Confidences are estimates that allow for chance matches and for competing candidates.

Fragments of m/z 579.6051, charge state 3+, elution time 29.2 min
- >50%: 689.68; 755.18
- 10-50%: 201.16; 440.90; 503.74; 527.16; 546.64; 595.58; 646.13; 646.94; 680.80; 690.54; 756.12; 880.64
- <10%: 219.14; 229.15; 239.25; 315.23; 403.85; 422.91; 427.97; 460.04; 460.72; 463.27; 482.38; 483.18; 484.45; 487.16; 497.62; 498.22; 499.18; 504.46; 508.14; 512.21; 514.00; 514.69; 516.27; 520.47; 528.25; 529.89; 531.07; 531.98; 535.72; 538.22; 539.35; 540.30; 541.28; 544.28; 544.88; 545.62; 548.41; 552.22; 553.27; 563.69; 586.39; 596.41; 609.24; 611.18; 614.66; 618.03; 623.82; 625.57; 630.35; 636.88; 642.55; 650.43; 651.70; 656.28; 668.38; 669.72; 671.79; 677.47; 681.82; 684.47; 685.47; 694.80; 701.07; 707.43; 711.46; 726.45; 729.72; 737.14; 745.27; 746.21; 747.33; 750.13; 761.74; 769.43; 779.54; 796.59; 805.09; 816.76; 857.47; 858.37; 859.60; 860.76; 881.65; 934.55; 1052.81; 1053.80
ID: DLMSTHGDTGRQYAGK (confidence 99%)
Modifications: none
Molecular formula: C71H113N23O26S
Monoisotopic mass: 1735.7948 Da
Error: -0.8 ppm
Intensity explained: 48%
Residues the ladder does not order: D1-L2, G7-D8, G10-K16
Peak assignments: [(201.16, "a2"), (229.15, "b2"), (440.90, "y8++"), (460.04, "y13+++"), (503.74, "y14+++"), (527.16, "y10++"), (595.58, "y11++"), (636.88, "y12-H2O++"), (646.13, "y12++"), (680.80, "y13-NH3++ or y13-H2O++"), (689.68, "y13++"), (755.18, "y14++"), (779.54, "y7"), (857.47, "b8"), (880.64, "y8"), (881.65, "y8 iso1")]

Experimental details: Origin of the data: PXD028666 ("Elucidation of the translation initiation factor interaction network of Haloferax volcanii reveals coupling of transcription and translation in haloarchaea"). This one is from Haloferax volcanii. The study maps the protein-protein interaction network of archaeal translation initiation factors and RNA polymerase subunits in Haloferax volcanii. N-terminally His6-tagged baits were overproduced in deletion or wild-type strains, affinity isolated under high salt, and co-isolated proteins identified by LC-MS/MS, with DHFR-overproducing and empty-vector strains as negative controls, in three biological replicates. Conditions of this sample: material: cytoplasmic extract, nickel affinity eluate; extract: His6-tag co-affinity isolation, tryptic digest. Cleaved with trypsin. These are CID spectra acquired on LTQ Orbitrap Velos. Fragment tolerance: 0.5 m/z.